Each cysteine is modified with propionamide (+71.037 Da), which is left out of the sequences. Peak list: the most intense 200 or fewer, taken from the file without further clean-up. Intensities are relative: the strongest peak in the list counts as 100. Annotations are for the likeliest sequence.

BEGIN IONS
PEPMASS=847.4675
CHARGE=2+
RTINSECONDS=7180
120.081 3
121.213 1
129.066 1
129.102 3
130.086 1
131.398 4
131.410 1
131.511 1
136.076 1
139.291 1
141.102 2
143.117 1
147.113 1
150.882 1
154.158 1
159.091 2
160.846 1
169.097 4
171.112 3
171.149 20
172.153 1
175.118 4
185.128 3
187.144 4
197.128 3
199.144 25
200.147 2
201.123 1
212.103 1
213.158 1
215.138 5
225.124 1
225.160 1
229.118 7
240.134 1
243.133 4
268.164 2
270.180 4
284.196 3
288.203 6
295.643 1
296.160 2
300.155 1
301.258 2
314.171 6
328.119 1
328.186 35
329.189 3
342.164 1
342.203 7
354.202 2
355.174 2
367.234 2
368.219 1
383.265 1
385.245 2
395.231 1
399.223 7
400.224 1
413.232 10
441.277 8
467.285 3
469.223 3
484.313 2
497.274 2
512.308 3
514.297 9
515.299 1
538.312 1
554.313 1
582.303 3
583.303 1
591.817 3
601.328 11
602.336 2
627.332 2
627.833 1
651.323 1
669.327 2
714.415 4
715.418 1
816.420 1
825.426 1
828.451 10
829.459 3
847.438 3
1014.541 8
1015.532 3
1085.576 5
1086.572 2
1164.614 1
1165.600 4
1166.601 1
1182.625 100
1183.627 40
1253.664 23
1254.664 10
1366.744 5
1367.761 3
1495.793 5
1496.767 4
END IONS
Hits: none found

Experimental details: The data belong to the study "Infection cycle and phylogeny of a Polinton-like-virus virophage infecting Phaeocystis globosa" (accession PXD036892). Sample conditions: method: Q Exactive HF. The digestion used trypsin. Fragmentation: HCD.